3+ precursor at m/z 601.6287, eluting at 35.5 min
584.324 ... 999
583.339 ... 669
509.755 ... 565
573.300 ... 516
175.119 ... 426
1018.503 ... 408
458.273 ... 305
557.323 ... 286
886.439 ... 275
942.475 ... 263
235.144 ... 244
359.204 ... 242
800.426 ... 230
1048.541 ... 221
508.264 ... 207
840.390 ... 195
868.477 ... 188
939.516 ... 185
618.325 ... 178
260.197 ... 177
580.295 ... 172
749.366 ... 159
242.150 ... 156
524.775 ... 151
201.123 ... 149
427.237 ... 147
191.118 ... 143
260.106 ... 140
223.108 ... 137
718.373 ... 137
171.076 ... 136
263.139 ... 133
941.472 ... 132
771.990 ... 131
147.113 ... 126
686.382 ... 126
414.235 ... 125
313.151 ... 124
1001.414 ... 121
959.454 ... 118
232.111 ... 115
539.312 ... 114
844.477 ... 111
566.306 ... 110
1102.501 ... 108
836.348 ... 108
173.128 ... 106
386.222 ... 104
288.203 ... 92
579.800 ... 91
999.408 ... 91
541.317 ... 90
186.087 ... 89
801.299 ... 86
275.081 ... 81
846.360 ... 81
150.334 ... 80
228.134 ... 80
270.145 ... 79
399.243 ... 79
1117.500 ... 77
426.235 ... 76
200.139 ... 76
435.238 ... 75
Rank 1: AFSKDQYYNIDVPSR (confidence 0.99)
PTMs: none | Elemental formula: C81H119N21O26 | Calculated mass: 1801.8635 Da | Intensity explained: 21% | Bond coverage: 8 of 14 | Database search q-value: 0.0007 | Taxon: Homo sapiens | Neutral mass: 1801.864 Da | Order taken from the database: A1-S3, K4-Y7, P13-S14
Fragment matches:
  175.119 y1+
  191.118 a2+
  359.204 y3+
  458.273 y4+
  573.300 y5+
  686.382 y6+
  749.366 y12++
  800.426 y7+
  840.390 b7+
  1117.500 b9+

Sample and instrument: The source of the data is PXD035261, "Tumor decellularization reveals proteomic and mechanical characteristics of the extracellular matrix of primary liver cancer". Organism(s): Homo sapiens. The protein sample was treated with trypsin for digestion. Which instrument and fragmentation? Orbitrap Fusion Lumos and HCD.